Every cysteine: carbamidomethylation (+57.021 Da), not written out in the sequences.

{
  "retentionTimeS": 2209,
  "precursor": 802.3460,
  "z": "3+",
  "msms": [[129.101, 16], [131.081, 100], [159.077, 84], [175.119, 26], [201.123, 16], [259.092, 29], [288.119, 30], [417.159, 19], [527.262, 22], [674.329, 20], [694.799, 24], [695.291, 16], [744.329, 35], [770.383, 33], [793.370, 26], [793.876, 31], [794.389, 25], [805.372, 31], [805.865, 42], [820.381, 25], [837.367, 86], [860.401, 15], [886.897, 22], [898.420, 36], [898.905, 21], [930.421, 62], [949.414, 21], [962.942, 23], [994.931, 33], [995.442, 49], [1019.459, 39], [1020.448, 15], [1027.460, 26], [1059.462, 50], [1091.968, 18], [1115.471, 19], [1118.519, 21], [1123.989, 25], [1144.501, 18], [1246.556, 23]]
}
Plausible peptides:
1) SAEEESVWVEDHM(ox)WFHQSR | high
Modifications: oxidation on M13
Elemental formula: C105H145N29O35S
Monoisotopic mass: 2404.0179 Da
Precursor error: -0.7 ppm
Explained intensity: 69%
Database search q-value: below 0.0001
Source protein: Putative venom phosphodiesterase 1-like (LOC118291633, A0A2U9CWU8)
Protein's organism: Scophthalmus maximus
Assignments: [(131.081, "a2"), (159.077, "b2"), (175.119, "y1"), (259.092, "int EE"), (288.119, "b3"), (417.159, "b4"), (527.262, "y4"), (674.329, "y5"), (694.799, "y10^2"), (744.329, "y11^2"), (805.372, "y12-64^2"), (837.367, "y12^2"), (860.401, "y6"), (886.897, "y13^2"), (898.420, "y14-64^2"), (930.421, "y14^2"), (962.942, "y15-64^2"), (994.931, "y15^2"), (995.442, "y15^2 13C"), (1027.460, "y16-64^2"), (1059.462, "y16^2"), (1115.471, "y17-17^2"), (1123.989, "y17^2"), (1144.501, "y8")]

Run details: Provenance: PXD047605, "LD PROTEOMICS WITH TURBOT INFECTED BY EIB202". The biological source of the sample is Scophthalmus maximus. Experimental condition: material: liver lipid droplets; time: 48 hours post-injection; treatment: PBS injection (control). Digested with trypsin. Instrument used: Q Exactive HF. Fragmentation used: HCD.